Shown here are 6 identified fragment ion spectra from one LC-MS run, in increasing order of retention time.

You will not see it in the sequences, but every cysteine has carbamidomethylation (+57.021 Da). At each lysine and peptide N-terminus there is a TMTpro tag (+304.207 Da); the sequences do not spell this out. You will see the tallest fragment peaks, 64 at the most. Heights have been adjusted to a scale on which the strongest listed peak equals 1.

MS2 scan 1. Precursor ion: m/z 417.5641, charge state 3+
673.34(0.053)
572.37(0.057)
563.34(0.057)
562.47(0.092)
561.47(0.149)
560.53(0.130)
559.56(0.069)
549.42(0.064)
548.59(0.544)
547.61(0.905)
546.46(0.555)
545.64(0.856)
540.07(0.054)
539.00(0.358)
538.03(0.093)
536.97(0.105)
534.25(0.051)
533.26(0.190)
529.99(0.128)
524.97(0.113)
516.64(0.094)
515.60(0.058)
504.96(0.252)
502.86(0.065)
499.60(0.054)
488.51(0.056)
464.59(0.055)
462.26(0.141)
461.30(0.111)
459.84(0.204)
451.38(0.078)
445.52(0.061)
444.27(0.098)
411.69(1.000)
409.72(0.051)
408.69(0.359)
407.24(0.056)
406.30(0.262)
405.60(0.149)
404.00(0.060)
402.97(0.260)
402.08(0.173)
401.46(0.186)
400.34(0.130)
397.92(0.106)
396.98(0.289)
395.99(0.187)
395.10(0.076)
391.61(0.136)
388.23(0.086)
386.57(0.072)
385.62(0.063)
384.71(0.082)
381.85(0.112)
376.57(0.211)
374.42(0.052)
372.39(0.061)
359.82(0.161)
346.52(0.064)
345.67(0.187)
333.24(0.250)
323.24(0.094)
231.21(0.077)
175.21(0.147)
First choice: RQEAEGTR - 98%
Annotated peaks:
673.34(0.053) unknown
572.37(0.057) b2-NH3
563.34(0.057) unknown
562.47(0.092) unknown
561.47(0.149) a2
560.53(0.130) unknown
559.56(0.069) unknown
549.42(0.064) unknown
548.59(0.544) unknown
547.61(0.905) unknown
546.46(0.555) unknown
545.64(0.856) unknown
540.07(0.054) unknown
539.00(0.358) b7 2+
538.03(0.093) unknown
536.97(0.105) unknown
534.25(0.051) y5 M+1
533.26(0.190) y5
529.99(0.128) unknown
524.97(0.113) unknown
516.64(0.094) unknown
515.60(0.058) unknown
504.96(0.252) unknown
502.86(0.065) unknown
499.60(0.054) unknown
488.51(0.056) b6 2+
464.59(0.055) unknown
462.26(0.141) y4
461.30(0.111) b1
459.84(0.204) b5 2+
451.38(0.078) unknown
445.52(0.061) unknown
444.27(0.098) unknown
411.69(1.000) precursor-H2O 3+
409.72(0.051) unknown
408.69(0.359) unknown
407.24(0.056) unknown
406.30(0.262) unknown
405.60(0.149) unknown
404.00(0.060) unknown
402.97(0.260) unknown
402.08(0.173) unknown
401.46(0.186) unknown
400.34(0.130) unknown
397.92(0.106) unknown
396.98(0.289) unknown
395.99(0.187) unknown
395.10(0.076) unknown
391.61(0.136) unknown
388.23(0.086) unknown
386.57(0.072) unknown
385.62(0.063) unknown
384.71(0.082) unknown
381.85(0.112) unknown
376.57(0.211) unknown
374.42(0.052) unknown
372.39(0.061) unknown
359.82(0.161) b3 2+
346.52(0.064) unknown
345.67(0.187) unknown
333.24(0.250) y3
323.24(0.094) unknown
231.21(0.077) unknown
175.21(0.147) y1

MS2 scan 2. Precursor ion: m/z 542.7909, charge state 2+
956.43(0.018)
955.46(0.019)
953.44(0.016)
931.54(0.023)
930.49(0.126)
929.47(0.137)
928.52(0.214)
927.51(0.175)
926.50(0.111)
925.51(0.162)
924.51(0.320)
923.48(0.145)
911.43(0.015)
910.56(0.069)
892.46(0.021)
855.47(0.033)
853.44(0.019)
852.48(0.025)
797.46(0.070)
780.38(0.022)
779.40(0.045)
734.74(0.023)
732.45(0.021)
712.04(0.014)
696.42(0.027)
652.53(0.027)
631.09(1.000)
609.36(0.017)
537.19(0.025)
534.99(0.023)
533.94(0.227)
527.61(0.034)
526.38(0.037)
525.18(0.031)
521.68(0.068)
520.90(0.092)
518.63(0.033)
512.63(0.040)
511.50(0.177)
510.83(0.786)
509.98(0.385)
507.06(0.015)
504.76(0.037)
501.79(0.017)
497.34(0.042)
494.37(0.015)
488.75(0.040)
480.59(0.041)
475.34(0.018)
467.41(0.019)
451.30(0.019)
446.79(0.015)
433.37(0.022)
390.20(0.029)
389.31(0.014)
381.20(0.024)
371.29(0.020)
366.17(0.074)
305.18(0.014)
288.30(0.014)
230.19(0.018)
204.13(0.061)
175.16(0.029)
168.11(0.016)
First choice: GSCSTIR - 90%
Annotated peaks:
956.43(0.018) unknown
955.46(0.019) unknown
953.44(0.016) unknown
931.54(0.023) unknown
930.49(0.126) unknown
929.47(0.137) unknown
928.52(0.214) unknown
927.51(0.175) unknown
926.50(0.111) unknown
925.51(0.162) unknown
924.51(0.320) unknown
923.48(0.145) unknown
911.43(0.015) b6 M+1
910.56(0.069) b6
892.46(0.021) b6-H2O
855.47(0.033) unknown
853.44(0.019) unknown
852.48(0.025) unknown
797.46(0.070) b5
780.38(0.022) b5-H2O M+1
779.40(0.045) b5-H2O
734.74(0.023) unknown
732.45(0.021) unknown
712.04(0.014) unknown
696.42(0.027) b4
652.53(0.027) unknown
631.09(1.000) unknown
609.36(0.017) unknown
537.19(0.025) unknown
534.99(0.023) unknown
533.94(0.227) precursor-H2O 2+
527.61(0.034) unknown
526.38(0.037) unknown
525.18(0.031) unknown
521.68(0.068) unknown
520.90(0.092) unknown
518.63(0.033) unknown
512.63(0.040) unknown
511.50(0.177) unknown
510.83(0.786) unknown
509.98(0.385) unknown
507.06(0.015) unknown
504.76(0.037) unknown
501.79(0.017) unknown
497.34(0.042) unknown
494.37(0.015) unknown
488.75(0.040) unknown
480.59(0.041) unknown
475.34(0.018) unknown
467.41(0.019) unknown
451.30(0.019) unknown
446.79(0.015) unknown
433.37(0.022) unknown
390.20(0.029) unknown
389.31(0.014) unknown
381.20(0.024) unknown
371.29(0.020) y3-H2O
366.17(0.074) unknown
305.18(0.014) unknown
288.30(0.014) unknown
230.19(0.018) unknown
204.13(0.061) unknown
175.16(0.029) y1
168.11(0.016) unknown

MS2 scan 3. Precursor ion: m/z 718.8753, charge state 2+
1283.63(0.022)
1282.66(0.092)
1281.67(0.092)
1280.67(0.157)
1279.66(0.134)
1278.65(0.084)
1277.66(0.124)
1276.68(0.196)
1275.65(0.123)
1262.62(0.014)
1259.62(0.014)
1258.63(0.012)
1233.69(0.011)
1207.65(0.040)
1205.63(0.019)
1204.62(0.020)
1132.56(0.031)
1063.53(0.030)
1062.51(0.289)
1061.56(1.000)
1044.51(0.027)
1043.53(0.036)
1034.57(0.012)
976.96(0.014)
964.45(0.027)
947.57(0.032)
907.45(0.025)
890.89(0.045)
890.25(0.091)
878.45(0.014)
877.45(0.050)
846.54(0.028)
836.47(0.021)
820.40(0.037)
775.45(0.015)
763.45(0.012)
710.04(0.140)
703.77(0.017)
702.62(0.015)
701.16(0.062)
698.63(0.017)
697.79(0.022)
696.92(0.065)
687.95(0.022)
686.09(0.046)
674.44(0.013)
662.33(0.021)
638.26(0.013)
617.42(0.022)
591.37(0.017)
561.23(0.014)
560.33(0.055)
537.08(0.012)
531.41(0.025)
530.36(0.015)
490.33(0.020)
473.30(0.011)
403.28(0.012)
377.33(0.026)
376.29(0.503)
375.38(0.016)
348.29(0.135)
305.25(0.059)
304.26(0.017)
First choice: APGSGTATSGGGGR - 99%
Annotated peaks:
1283.63(0.022) unknown
1282.66(0.092) unknown
1281.67(0.092) unknown
1280.67(0.157) unknown
1279.66(0.134) unknown
1278.65(0.084) unknown
1277.66(0.124) unknown
1276.68(0.196) unknown
1275.65(0.123) unknown
1262.62(0.014) unknown
1259.62(0.014) unknown
1258.63(0.012) unknown
1233.69(0.011) unknown
1207.65(0.040) unknown
1205.63(0.019) unknown
1204.62(0.020) unknown
1132.56(0.031) unknown
1063.53(0.030) unknown
1062.51(0.289) y13 M+1
1061.56(1.000) y13
1044.51(0.027) unknown
1043.53(0.036) y13-H2O
1034.57(0.012) unknown
976.96(0.014) unknown
964.45(0.027) y12
947.57(0.032) b8
907.45(0.025) y11
890.89(0.045) unknown
890.25(0.091) unknown
878.45(0.014) unknown
877.45(0.050) unknown
846.54(0.028) b7
836.47(0.021) unknown
820.40(0.037) y10
775.45(0.015) unknown
763.45(0.012) unknown
710.04(0.140) precursor-H2O 2+
703.77(0.017) unknown
702.62(0.015) unknown
701.16(0.062) unknown
698.63(0.017) unknown
697.79(0.022) unknown
696.92(0.065) unknown
687.95(0.022) unknown
686.09(0.046) unknown
674.44(0.013) unknown
662.33(0.021) y8
638.26(0.013) unknown
617.42(0.022) b4
591.37(0.017) unknown
561.23(0.014) unknown
560.33(0.055) unknown
537.08(0.012) unknown
531.41(0.025) y13 2+
530.36(0.015) unknown
490.33(0.020) y6
473.30(0.011) unknown
403.28(0.012) unknown
377.33(0.026) b1 M+1
376.29(0.503) b1
375.38(0.016) unknown
348.29(0.135) a1
305.25(0.059) unknown
304.26(0.017) unknown

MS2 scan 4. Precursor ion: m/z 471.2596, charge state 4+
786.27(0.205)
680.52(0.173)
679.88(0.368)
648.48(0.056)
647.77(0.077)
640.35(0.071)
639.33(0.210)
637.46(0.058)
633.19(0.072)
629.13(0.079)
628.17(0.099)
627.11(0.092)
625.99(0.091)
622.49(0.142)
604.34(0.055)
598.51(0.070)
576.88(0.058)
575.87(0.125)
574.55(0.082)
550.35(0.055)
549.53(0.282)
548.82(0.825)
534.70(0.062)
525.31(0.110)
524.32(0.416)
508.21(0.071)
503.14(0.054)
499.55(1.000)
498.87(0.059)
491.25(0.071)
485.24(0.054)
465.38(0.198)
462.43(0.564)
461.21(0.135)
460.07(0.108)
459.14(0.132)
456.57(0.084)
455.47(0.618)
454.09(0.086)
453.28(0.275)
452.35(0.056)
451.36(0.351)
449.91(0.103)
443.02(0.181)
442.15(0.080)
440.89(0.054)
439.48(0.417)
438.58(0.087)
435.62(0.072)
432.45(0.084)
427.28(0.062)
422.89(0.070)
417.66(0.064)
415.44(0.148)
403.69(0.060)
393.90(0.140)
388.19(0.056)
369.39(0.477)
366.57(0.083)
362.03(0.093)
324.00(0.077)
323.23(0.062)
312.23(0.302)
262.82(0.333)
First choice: KPYVM[Oxidation]DPDHR - 99%
Annotated peaks:
786.27(0.205) y6 or b8 2+
680.52(0.173) unknown
679.88(0.368) b6 2+
648.48(0.056) unknown
647.77(0.077) unknown
640.35(0.071) y5 M+1
639.33(0.210) y5
637.46(0.058) unknown
633.19(0.072) unknown
629.13(0.079) unknown
628.17(0.099) unknown
627.11(0.092) unknown
625.99(0.091) unknown
622.49(0.142) b5 2+
604.34(0.055) unknown
598.51(0.070) unknown
576.88(0.058) unknown
575.87(0.125) unknown
574.55(0.082) unknown
550.35(0.055) unknown
549.53(0.282) unknown
548.82(0.825) b4 2+
534.70(0.062) unknown
525.31(0.110) y4 M+1
524.32(0.416) y4
508.21(0.071) unknown
503.14(0.054) unknown
499.55(1.000) b3 2+
498.87(0.059) unknown
491.25(0.071) unknown
485.24(0.054) unknown
465.38(0.198) unknown
462.43(0.564) unknown
461.21(0.135) unknown
460.07(0.108) unknown
459.14(0.132) unknown
456.57(0.084) unknown
455.47(0.618) unknown
454.09(0.086) unknown
453.28(0.275) unknown
452.35(0.056) unknown
451.36(0.351) unknown
449.91(0.103) unknown
443.02(0.181) unknown
442.15(0.080) unknown
440.89(0.054) unknown
439.48(0.417) unknown
438.58(0.087) unknown
435.62(0.072) unknown
432.45(0.084) unknown
427.28(0.062) y3
422.89(0.070) unknown
417.66(0.064) unknown
415.44(0.148) unknown
403.69(0.060) unknown
393.90(0.140) y6 2+
388.19(0.056) unknown
369.39(0.477) b1 2+
366.57(0.083) unknown
362.03(0.093) unknown
324.00(0.077) unknown
323.23(0.062) unknown
312.23(0.302) y2
262.82(0.333) y4 2+ or y6 3+

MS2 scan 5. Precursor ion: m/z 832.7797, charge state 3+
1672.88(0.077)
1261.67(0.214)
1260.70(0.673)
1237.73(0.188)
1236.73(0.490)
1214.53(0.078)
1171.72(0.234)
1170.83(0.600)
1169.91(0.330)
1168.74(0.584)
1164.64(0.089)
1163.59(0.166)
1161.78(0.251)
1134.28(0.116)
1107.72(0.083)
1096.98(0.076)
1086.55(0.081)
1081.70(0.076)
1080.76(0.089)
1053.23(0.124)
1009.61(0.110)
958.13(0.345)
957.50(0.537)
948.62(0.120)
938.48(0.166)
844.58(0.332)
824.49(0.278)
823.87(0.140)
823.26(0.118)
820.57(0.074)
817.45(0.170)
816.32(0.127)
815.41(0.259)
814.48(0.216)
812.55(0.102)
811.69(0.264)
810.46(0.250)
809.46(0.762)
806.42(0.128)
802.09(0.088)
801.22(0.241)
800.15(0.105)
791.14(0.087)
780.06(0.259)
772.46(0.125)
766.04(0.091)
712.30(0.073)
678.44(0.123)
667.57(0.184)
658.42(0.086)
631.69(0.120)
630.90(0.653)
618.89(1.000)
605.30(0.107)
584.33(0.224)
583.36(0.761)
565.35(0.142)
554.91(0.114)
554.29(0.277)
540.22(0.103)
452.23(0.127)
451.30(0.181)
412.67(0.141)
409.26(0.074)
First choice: SKPGEEPPQEPEPPVDR - 99%
Annotated peaks:
1672.88(0.077) y15
1261.67(0.214) y11 M+1
1260.70(0.673) y11
1237.73(0.188) b6 M+1
1236.73(0.490) b6
1214.53(0.078) unknown
1171.72(0.234) unknown
1170.83(0.600) unknown
1169.91(0.330) unknown
1168.74(0.584) unknown
1164.64(0.089) y10 M+1
1163.59(0.166) y10
1161.78(0.251) b16 2+
1134.28(0.116) unknown
1107.72(0.083) b5
1096.98(0.076) unknown
1086.55(0.081) unknown
1081.70(0.076) unknown
1080.76(0.089) unknown
1053.23(0.124) y16 2+
1009.61(0.110) unknown
958.13(0.345) unknown
957.50(0.537) b12 2+
948.62(0.120) b12-H2O 2+
938.48(0.166) y8
844.58(0.332) b10 2+
824.49(0.278) b2
823.87(0.140) unknown
823.26(0.118) unknown
820.57(0.074) unknown
817.45(0.170) unknown
816.32(0.127) unknown
815.41(0.259) unknown
814.48(0.216) unknown
812.55(0.102) unknown
811.69(0.264) unknown
810.46(0.250) y7 M+1
809.46(0.762) y7
806.42(0.128) unknown
802.09(0.088) unknown
801.22(0.241) unknown
800.15(0.105) unknown
791.14(0.087) unknown
780.06(0.259) unknown
772.46(0.125) unknown
766.04(0.091) unknown
712.30(0.073) y6
678.44(0.123) unknown
667.57(0.184) b7 2+
658.42(0.086) unknown
631.69(0.120) unknown
630.90(0.653) y11 2+
618.89(1.000) b6 2+
605.30(0.107) unknown
584.33(0.224) y5 M+1
583.36(0.761) y5
565.35(0.142) y5-H2O
554.91(0.114) unknown
554.29(0.277) b5 2+
540.22(0.103) unknown
452.23(0.127) unknown
451.30(0.181) unknown
412.67(0.141) unknown
409.26(0.074) unknown

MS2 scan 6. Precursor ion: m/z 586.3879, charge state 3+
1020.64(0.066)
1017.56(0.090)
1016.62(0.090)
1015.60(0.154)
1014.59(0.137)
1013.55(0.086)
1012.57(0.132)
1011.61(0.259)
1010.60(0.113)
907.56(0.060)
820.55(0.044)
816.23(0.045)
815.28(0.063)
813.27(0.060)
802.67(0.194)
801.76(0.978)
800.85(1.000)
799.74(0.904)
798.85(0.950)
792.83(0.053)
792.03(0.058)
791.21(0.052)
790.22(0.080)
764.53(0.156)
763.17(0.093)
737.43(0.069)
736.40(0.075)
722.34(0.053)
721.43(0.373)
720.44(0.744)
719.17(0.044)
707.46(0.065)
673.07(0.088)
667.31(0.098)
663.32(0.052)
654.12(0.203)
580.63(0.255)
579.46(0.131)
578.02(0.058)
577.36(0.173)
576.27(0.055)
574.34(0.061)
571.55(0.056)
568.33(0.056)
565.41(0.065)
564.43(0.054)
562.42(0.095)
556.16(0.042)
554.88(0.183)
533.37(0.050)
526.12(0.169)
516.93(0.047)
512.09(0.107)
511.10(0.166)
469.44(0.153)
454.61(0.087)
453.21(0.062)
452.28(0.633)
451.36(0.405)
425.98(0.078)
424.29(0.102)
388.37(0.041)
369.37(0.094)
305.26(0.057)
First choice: KLSLQQK - 90%
Annotated peaks:
1020.64(0.066) y6
1017.56(0.090) unknown
1016.62(0.090) unknown
1015.60(0.154) unknown
1014.59(0.137) unknown
1013.55(0.086) unknown
1012.57(0.132) unknown
1011.61(0.259) unknown
1010.60(0.113) unknown
907.56(0.060) y5
820.55(0.044) y4
816.23(0.045) unknown
815.28(0.063) unknown
813.27(0.060) unknown
802.67(0.194) unknown
801.76(0.978) unknown
800.85(1.000) unknown
799.74(0.904) unknown
798.85(0.950) unknown
792.83(0.053) unknown
792.03(0.058) unknown
791.21(0.052) unknown
790.22(0.080) unknown
764.53(0.156) unknown
763.17(0.093) unknown
737.43(0.069) unknown
736.40(0.075) unknown
722.34(0.053) unknown
721.43(0.373) unknown
720.44(0.744) unknown
719.17(0.044) unknown
707.46(0.065) y3
673.07(0.088) unknown
667.31(0.098) unknown
663.32(0.052) unknown
654.12(0.203) b6 2+
580.63(0.255) precursor-H2O 3+
579.46(0.131) y2
578.02(0.058) unknown
577.36(0.173) unknown
576.27(0.055) unknown
574.34(0.061) unknown
571.55(0.056) unknown
568.33(0.056) unknown
565.41(0.065) unknown
564.43(0.054) unknown
562.42(0.095) y2-NH3
556.16(0.042) unknown
554.88(0.183) unknown
533.37(0.050) unknown
526.12(0.169) b4 2+
516.93(0.047) unknown
512.09(0.107) unknown
511.10(0.166) y6 2+
469.44(0.153) b3 2+
454.61(0.087) y5 2+
453.21(0.062) unknown
452.28(0.633) unknown
451.36(0.405) y1
425.98(0.078) b2 2+
424.29(0.102) unknown
388.37(0.041) unknown
369.37(0.094) b1 2+
305.26(0.057) unknown

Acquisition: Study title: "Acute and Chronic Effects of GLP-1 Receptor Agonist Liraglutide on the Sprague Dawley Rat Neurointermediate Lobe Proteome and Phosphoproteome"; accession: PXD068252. The sample originates from Rattus norvegicus. Sample conditions: material: neurointermediate lobe of pituitary; strain: Sprague Dawley; fraction: 10. Protein cleavage by trypsin. For these measurements the instrument was Orbitrap Fusion Lumos and fragmentation was done by CID. MS2 resolution: low (0.5 m/z tolerance).